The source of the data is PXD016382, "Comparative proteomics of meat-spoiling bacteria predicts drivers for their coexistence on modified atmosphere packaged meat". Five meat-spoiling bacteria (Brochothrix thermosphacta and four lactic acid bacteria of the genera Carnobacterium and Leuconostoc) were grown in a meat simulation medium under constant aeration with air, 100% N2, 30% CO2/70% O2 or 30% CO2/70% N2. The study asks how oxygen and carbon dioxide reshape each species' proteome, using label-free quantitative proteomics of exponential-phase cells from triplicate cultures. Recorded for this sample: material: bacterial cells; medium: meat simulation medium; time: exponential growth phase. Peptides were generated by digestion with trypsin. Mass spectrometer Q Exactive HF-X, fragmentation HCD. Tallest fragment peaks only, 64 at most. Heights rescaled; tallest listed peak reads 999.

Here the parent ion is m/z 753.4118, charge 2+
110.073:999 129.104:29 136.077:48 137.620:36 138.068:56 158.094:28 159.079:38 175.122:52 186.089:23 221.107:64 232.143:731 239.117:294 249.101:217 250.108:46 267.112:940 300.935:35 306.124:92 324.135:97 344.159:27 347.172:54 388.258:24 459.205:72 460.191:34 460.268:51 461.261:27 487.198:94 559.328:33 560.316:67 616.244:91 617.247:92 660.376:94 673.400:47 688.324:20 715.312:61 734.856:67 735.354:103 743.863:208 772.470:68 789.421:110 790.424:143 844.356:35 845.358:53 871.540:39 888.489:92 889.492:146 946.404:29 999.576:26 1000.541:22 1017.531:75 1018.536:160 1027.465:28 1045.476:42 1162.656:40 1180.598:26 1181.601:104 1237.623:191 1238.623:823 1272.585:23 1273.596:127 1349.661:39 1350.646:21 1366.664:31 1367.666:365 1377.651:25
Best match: unknown
Neutral mass: 1504.809 Da